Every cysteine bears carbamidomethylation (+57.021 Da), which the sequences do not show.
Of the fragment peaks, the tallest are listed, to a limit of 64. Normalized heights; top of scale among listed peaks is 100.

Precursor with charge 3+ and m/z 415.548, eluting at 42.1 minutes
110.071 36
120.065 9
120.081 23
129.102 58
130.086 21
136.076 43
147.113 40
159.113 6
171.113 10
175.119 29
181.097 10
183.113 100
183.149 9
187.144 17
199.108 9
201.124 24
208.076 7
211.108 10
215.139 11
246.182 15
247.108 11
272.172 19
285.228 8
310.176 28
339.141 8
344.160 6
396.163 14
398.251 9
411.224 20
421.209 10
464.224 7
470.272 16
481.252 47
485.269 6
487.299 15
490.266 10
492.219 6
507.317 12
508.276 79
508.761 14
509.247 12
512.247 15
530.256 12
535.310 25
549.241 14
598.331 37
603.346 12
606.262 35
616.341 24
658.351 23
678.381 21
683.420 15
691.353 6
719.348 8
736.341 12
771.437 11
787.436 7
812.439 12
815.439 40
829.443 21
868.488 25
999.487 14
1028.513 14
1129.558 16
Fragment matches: 508.276 [y4] | 129.102 [y1-18] | 136.076 [imm(Y)] | 147.113 [y1] | 815.439 [y7] | 110.071 [imm(H)] | 606.262 [b6-18] | 310.176 [y2] | 201.124 [a2] | 678.381 [y6] | 130.086 [y1-17] | 411.224 [y3] | 396.163 [internal SNHG] | 999.487 [y9-17] | 549.241 [b5-18] | 508.761 [y9(2+)] | 603.346 [y5-18] | 490.266 [y4-18] | 211.108 [b2-18] | 339.141 [internal SNH] | 719.348 [b7-18]
Shortlist:
1. EVSNHGIPTYK (confidence 0.99)
Modifications: none
Chemical formula: C55H85N15O18
Calculated monoisotopic mass: 1243.6197 Da
Matched intensity: 43%
Backbone bonds with an ion: 7 of 10
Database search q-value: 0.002
Neutral mass: 1243.622 Da
Peptide ends: one end was not made by the enzyme

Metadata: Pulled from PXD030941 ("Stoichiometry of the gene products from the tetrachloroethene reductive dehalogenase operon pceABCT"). Protein cleavage by trypsin. The instrument was Orbitrap Exploris 480.